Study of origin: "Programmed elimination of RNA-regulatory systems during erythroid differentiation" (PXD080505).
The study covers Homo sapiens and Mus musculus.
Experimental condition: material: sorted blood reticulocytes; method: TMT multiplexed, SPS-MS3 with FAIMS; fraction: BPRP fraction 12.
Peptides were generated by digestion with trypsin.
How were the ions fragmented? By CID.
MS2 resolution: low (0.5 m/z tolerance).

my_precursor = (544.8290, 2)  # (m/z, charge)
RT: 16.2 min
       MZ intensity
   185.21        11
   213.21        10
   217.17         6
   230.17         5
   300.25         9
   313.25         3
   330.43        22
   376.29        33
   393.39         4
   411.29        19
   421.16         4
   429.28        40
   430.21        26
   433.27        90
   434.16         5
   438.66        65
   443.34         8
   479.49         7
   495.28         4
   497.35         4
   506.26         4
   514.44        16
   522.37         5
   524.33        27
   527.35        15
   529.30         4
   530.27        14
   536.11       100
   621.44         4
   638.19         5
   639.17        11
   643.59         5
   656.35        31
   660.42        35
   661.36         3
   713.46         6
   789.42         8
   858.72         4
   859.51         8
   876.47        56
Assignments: y(1) at 376.29, y(2) at 433.27, y(4) at 660.42, y(5) at 789.42, y(6) at 876.47, y(6)++ at 438.66, y(7)++ at 495.28, b(2) at 213.21, b(3) at 300.25, b(4) at 429.28, b(6) at 656.35, b(7) at 713.46, y(3)-H2O at 529.30, y(3)-NH3 at 530.27, y(6)-NH3 at 859.51, b(4)-H2O at 411.29, b(5)-H2O at 524.33, a(2) at 185.21, precursor-H2O++ at 536.11, y(2) 13C at 434.16, y(4) 13C at 661.36
Possible identities: {"VISELNGK(tmt)": 0.99}
Modifications: a TMT 6/10/11-plex tag on K8
Elemental formula: C45[13C]4H86N11[15N]O15
Monoisotopic mass: 1087.6440 Da
Precursor error: -0.5 ppm
Backbone bonds with an ion: 6 of 7
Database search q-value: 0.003
Stretches of unproven order: L5-N6